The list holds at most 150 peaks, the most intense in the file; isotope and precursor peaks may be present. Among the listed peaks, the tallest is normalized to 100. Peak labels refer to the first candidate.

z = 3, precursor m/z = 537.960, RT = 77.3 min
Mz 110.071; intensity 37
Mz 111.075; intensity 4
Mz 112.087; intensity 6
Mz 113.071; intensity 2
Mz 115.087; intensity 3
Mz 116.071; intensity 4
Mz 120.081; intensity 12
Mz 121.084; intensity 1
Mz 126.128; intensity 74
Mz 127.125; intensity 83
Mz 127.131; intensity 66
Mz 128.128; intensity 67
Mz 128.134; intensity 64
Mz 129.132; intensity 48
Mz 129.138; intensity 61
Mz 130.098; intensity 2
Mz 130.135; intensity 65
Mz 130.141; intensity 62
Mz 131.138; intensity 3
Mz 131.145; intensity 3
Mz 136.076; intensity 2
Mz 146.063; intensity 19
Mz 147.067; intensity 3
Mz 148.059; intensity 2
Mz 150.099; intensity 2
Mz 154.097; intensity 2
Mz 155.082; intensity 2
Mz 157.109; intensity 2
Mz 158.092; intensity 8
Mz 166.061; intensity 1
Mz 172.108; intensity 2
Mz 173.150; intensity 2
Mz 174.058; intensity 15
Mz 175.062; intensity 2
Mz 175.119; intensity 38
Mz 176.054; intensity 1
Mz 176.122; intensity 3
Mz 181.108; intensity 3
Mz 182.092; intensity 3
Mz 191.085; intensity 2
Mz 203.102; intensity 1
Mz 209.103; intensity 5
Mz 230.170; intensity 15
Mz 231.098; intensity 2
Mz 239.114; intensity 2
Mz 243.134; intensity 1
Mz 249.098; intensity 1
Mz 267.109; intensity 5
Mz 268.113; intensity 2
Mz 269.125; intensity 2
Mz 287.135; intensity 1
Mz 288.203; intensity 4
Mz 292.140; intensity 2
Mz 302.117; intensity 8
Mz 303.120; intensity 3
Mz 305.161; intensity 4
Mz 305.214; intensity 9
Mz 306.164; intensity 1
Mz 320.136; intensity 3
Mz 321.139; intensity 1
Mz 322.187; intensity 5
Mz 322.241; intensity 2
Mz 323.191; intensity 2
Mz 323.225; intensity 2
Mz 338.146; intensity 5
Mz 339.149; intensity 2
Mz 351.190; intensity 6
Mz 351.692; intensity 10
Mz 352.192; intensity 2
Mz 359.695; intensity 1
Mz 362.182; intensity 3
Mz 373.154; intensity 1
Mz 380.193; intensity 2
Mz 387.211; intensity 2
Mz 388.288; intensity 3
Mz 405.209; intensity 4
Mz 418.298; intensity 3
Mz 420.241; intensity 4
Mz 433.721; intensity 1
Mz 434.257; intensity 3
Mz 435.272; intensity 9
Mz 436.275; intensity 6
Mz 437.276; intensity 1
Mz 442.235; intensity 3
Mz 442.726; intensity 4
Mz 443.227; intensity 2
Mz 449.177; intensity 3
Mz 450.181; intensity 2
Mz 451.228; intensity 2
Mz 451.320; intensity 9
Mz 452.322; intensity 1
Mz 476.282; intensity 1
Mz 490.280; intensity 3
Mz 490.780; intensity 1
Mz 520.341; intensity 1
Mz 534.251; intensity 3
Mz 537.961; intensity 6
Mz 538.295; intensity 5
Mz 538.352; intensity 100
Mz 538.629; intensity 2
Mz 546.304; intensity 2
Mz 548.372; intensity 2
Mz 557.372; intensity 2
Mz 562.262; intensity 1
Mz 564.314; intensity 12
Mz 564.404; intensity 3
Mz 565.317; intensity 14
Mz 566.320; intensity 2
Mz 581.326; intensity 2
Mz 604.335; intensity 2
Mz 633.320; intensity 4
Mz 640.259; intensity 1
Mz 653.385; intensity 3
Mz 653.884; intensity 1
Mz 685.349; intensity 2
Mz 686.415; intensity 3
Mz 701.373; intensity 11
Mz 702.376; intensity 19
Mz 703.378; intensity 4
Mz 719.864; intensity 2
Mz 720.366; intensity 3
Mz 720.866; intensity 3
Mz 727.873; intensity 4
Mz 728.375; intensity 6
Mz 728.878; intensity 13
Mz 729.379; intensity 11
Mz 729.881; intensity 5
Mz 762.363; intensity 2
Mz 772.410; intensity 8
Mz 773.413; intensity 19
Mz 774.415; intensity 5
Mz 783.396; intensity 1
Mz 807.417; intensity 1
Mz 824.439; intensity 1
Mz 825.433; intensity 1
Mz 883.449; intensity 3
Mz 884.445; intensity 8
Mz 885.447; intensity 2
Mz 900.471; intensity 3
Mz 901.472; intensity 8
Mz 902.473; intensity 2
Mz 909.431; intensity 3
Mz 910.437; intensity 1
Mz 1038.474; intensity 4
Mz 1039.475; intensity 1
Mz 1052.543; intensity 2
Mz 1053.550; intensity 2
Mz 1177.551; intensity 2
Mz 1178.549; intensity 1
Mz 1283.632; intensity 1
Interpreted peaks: 127.125 -> reporter ion, 126.128 -> reporter ion, 128.128 -> reporter ion, 127.131 -> reporter ion, 130.135 -> reporter ion, 128.134 -> reporter ion, 130.141 -> reporter ion, 129.138 -> reporter ion, 129.132 -> reporter ion, 175.119 -> y1, 120.081 -> imm. F, 305.214 -> intact tag, 158.092 -> y1-NH3, 537.961 -> prec+++, 112.087 -> imm. R-NH3, 538.295 -> prec+++ M+1, 405.209 -> y3, 633.320 -> y5, 1038.474 -> y8, 176.122 -> y1 M+1, 131.138 -> reporter ion, 490.280 -> b5++, 909.431 -> y7, 686.415 -> b3-NH3, 418.298 -> b1, 534.251 -> y4, 131.145 -> reporter ion, 762.363 -> y6, 538.629 -> prec+++ M+2, 604.335 -> b7++, 1177.551 -> y9-NH3, 557.372 -> b2-NH3, 157.109 -> y1-H2O, 910.437 -> y7 M+1, 490.780 -> b5++ M+1, 1039.475 -> y8 M+1, 287.135 -> y2-NH3, 1178.549 -> y9-NH3 M+1, 121.084 -> imm. F M+1
Call: (tmtpro)-IREFEVETER (very strong, 99%)
Chemical formula: C64[13C]7H115N17[15N]2O23
Intensity explained: 56%
From protein: Colorectal mutant cancer protein (MCC, P23508)
Measured neutral mass: 1610.858 Da

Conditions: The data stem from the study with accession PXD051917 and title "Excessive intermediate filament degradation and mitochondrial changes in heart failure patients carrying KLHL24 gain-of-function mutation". Source organism: Homo sapiens. The peptides result from digestion with trypsin. Data were collected with HCD fragmentation on Orbitrap Exploris 480.